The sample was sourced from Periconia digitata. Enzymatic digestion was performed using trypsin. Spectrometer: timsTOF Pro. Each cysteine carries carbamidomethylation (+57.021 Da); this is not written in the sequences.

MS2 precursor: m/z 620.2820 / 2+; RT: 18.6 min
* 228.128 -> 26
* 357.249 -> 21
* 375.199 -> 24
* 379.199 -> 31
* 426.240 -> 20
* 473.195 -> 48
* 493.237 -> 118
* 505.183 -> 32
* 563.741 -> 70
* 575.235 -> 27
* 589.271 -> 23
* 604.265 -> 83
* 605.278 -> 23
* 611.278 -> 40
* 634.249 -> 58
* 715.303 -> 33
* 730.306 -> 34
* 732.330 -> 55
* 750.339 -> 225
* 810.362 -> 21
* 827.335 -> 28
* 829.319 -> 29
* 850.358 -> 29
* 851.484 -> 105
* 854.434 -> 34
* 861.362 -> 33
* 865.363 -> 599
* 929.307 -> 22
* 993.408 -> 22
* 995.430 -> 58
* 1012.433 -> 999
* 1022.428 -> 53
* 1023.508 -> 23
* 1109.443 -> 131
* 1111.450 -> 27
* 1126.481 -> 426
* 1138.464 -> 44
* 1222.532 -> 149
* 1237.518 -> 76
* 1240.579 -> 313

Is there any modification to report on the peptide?
No modifications to list.

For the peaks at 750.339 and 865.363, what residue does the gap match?
Observed 115.024, residue mass 115.027, matched to aspartate (D).

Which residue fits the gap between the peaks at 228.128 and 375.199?
A difference of 147.071 is observed; it matches phenylalanine (F), residue mass 147.068.

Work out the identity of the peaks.
mz,ion
379.199,y3
493.237,y4
750.339,y6
865.363,y7
1012.433,y8
1126.481,y9
563.741,y9++
228.128,b2
375.199,b3
861.362,b7
604.265,y5-NH3
732.330,y6-H2O
1109.443,y9-NH3
473.195,b4-NH3
730.306,b6-NH3
611.278,parent-H2O++

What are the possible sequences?
INFDEQNMTK [99%]

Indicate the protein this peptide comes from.
E2 ubiquitin-conjugating enzyme (PDIGIT_LOCUS13604, A0A9W4XQZ8), residues 26 to 35.